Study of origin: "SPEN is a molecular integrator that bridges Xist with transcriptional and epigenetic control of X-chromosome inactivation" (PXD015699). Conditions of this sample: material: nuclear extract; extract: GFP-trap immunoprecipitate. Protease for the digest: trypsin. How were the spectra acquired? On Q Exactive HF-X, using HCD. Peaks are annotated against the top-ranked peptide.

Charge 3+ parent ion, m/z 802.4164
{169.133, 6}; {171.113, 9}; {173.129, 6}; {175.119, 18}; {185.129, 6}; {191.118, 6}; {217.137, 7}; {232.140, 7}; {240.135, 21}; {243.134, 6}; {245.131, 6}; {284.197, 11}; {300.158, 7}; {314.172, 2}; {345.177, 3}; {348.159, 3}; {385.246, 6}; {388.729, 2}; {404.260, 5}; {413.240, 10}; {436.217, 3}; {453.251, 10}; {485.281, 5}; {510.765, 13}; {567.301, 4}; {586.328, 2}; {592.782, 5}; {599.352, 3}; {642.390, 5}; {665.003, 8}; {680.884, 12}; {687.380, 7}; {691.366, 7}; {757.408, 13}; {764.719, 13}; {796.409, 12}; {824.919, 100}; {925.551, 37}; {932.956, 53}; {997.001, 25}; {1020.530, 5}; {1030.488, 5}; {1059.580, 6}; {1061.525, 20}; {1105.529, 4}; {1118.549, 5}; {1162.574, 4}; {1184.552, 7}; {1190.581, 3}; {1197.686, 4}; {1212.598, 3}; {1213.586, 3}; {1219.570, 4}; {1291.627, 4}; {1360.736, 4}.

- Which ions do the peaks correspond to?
  175.119: y_1+; 388.729: y_6++; 453.251: y_7++; 1020.530: y_8+; 510.765: y_8++; 824.919: y_14++; 932.956: y_16++; 997.001: y_17++; 1061.525: y_18++; 764.719: y_20+++; 171.113: b_2+; 284.197: b_3+; 413.240: b_4+; 757.408: b_7+; 1219.570: y_10-NH3+; 385.246: a_4+; 796.409: p-H2O+++; 243.134: int IE; 300.158: int GIE; 345.177: int KTD

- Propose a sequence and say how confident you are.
  LGIEKTDPTTLTDDEINRFAR - 0.99